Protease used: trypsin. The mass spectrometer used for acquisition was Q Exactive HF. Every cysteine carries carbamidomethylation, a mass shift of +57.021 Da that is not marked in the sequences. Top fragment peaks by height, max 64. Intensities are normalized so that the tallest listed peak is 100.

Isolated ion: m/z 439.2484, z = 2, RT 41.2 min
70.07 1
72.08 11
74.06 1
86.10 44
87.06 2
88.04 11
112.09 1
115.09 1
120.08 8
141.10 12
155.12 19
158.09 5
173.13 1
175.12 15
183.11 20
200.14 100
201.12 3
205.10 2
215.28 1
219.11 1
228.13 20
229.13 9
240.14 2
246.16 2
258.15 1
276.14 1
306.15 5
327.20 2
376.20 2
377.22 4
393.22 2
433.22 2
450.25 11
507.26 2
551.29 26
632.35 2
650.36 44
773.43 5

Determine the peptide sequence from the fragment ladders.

From precursor m/z 439.2484 and charge 2+, the neutral mass comes to 876.482 Da.

y ladder (C-terminus first), start = water + proton (19.018):
y1 175.12: +156.10 = R
y2 246.16: +71.04 = A
y3 393.22: +147.06 = F
y4 450.25: +57.03 = G
y5 551.29: +101.04 = T
y6 650.36: +99.07 = V
Final y -> MH+: 227.13 = perhaps A + R, or L/I + N, or Q + V (order unknown)

b series, reading in from the N-terminus, initial value a proton (1.007):
b2 228.13: +227.12 = perhaps A + R, or L/I + N, or Q + V (order unknown)
b3 327.20: +99.07 = V

So far the sequence reads <227.12>VTGFAR, with masses in place of the unread parts.

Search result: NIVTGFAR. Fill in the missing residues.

NI accounts for the 227.12 gap (calc. 227.127).
Calculated mass 876.482 Da; observed 876.482 Da.

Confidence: 99%
Peak identities: 175.12 -> y1, 246.16 -> y2, 393.22 -> y3, 450.25 -> y4, 551.29 -> y5, 650.36 -> y6, 228.13 -> b2, 327.20 -> b3, 158.09 -> y1-NH3, 229.13 -> y2-NH3, 376.20 -> y3-NH3, 433.22 -> y4-NH3, 87.06 -> a1, 200.14 -> a2, 173.13 -> internal VT-CO, 183.11 -> internal VT-H2O, 201.12 -> internal VT, 205.10 -> internal GF, 219.11 -> internal FA, 240.14 -> internal VTG-H2O, 258.15 -> internal VTG, 276.14 -> internal GFA, 306.15 -> internal TGF, 72.08 -> imm(V), 74.06 -> imm(T), 86.10 -> imm(L/I), 112.09 -> imm(R-NH3), 120.08 -> imm(F)